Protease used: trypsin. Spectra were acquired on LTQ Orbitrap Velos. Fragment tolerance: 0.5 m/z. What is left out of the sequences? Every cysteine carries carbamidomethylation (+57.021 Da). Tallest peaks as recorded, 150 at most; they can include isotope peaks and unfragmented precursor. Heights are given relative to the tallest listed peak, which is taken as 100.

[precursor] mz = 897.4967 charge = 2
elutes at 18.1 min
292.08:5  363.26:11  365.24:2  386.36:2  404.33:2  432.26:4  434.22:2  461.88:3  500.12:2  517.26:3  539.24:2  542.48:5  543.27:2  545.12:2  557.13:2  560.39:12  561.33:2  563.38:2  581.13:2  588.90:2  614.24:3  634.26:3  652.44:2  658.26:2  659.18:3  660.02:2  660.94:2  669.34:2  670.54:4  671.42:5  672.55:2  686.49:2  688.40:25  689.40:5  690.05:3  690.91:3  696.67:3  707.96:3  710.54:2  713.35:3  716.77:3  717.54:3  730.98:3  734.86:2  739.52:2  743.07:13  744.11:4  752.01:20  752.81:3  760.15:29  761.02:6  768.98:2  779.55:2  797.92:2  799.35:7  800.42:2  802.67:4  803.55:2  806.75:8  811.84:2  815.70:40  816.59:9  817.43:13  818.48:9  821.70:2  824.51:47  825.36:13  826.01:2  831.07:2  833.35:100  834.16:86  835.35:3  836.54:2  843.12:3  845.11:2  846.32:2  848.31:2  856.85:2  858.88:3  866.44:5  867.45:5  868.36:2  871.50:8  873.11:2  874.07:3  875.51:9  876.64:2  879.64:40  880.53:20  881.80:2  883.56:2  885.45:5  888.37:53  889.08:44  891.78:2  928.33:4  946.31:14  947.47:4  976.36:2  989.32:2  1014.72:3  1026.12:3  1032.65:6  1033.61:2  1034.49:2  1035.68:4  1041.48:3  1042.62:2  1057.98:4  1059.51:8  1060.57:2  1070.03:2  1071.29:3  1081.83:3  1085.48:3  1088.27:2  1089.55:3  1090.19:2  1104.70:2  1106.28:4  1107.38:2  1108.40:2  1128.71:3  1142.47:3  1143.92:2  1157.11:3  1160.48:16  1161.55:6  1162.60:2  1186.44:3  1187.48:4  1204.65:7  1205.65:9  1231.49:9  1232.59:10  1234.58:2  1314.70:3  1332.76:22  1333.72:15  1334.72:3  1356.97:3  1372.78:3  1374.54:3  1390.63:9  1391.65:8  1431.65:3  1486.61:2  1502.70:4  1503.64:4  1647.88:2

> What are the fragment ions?
y4 560.39; y5 +K 688.40; y6 +E 817.43; y7 +E 946.31; y8 +L 1059.51; y9 +T 1160.48; y10 +A 1231.49; y11 +T 1332.76; y13^2 +AV 752.01; b2 +YQ 292.08; b3 +A 363.26; b5 +VT 563.38; b6 +A 634.26; b8 +TL 848.31; b12 1390.63; b13^2 +K 760.15; b14 +E 1647.88; b14^2 824.51; y5-NH3 671.42; y8-H2O 1041.48; y11-H2O 1314.70; y13-H2O^2 743.07; b10-NH3 1089.55; b12-H2O 1372.78; y14^2 or b14-H2O^2 815.70; precursor-H2O^2 888.37; y4 iso1 561.33; y5-NH3 iso1 672.55; y5 iso1 689.40; y6 iso1 818.48; y7 iso1 947.47; y8 iso1 1060.57; y9 iso1 1161.55; y11 iso1 1333.72; b12 iso1 1391.65

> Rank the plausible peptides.
YQAVTATLEEKRKEK
Probability: 0.99

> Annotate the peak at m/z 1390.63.
That's b12 at m/z 1390.63, in other words the first 12 residues (YQAVTATLEEKR), charge 1+.

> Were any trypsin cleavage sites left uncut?
The missed-cleavage count is 3, with no cut after K11, R12 and K13.

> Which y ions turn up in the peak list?
y4, y5, y6, y7, y8, y9, y10, y11 and y13.